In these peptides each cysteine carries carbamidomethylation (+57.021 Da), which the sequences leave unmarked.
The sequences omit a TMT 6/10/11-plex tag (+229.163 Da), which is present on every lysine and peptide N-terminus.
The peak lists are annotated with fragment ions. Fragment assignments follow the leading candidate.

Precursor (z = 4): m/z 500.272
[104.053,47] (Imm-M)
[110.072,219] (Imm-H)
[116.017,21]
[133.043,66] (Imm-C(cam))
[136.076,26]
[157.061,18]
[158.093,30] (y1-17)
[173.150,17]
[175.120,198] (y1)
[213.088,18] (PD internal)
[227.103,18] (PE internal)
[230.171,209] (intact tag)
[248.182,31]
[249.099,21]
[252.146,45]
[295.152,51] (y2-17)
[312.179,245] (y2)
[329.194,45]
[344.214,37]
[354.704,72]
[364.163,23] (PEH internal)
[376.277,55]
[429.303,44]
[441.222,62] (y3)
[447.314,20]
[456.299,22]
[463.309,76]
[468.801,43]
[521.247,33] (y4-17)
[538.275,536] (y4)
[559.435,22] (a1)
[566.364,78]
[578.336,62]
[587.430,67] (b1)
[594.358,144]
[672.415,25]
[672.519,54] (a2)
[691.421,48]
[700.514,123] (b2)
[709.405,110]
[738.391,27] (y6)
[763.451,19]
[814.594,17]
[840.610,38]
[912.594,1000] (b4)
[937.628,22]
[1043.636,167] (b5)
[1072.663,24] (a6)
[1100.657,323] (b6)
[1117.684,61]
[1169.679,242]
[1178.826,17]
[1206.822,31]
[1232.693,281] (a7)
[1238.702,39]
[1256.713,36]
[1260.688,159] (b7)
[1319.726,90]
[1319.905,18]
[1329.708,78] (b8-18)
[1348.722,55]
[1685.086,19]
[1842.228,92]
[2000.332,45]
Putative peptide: KLPDMGCSLPEHR, 99%
Modifications: only the fixed ones; Elemental formula: C80[13C]8H146N22[15N]2O24S2; Calculated monoisotopic mass: 1997.0592 Da; Intensity explained: 68%; Cleavages seen: 10 of 12; Source protein: Rho GTPase-activating protein 32 (ARHGAP32, A7KAX9); Residues: 1866-1878; Species: Homo sapiens; Observed mass: 1997.059 Da

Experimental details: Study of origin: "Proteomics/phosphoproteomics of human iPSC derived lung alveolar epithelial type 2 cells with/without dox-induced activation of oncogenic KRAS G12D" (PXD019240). Organism(s): Homo sapiens. Human iPSC-derived alveolar epithelial type 2 cells (iAEC2s) engineered with a doxycycline-inducible oncogenic KRAS G12D cassette were used to model the earliest events of lung adenocarcinoma initiation. Dox-exposed and vehicle-exposed cells were compared by TMT-labelled deep proteomics and phosphoproteomics; all eight samples were pooled in one TMT set, so every run holds both conditions. Conditions of this sample: strain: iPSC line with NKX2-1 GFP and SFTPC tdTomato reporters; material: iPSC-derived alveolar epithelial type 2 cells; genotype: doxycycline-inducible KRAS G12D in AAVS1; extract: whole proteome; tmt mix: doxycycline vs vehicle. Digest: trypsin. The peptides were measured on Q Exactive HF-X. Where isotope peaks gave a fragment's charge, it was converted to its singly charged m/z.